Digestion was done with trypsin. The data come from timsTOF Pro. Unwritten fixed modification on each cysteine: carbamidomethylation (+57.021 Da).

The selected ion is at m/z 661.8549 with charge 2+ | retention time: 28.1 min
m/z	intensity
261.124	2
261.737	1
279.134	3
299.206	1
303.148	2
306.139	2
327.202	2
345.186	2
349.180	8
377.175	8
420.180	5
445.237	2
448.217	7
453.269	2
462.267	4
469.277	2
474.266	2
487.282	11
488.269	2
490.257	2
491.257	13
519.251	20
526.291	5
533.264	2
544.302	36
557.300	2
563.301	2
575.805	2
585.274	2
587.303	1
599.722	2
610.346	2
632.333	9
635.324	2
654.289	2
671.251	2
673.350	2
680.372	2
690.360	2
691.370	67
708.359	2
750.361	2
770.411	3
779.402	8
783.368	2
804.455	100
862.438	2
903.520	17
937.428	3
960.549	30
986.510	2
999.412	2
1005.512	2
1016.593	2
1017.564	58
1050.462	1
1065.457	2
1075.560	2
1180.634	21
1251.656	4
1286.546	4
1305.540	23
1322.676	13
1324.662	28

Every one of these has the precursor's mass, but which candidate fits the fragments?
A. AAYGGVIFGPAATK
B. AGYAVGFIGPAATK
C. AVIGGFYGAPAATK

A: AAYGGVIFGPAATK. b and y ion matches: 15 for A, 8 for B and 4 for C.

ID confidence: 0.99
Assignments: b3 306.14, internal GGVI 327.20, internal YGGV 377.18, b5 420.18, y5-H2O 469.28, y5 487.28, a6 491.26, b6 519.25, y6-H2O 526.29, y6 544.30, b7 632.33, y7-H2O 673.35, y7 691.37, b8 779.40, y8 804.46, y9 903.52, y10 960.55, b11-H2O 986.51, y11 1017.56, b12 1075.56, y12 1180.63, y13 1251.66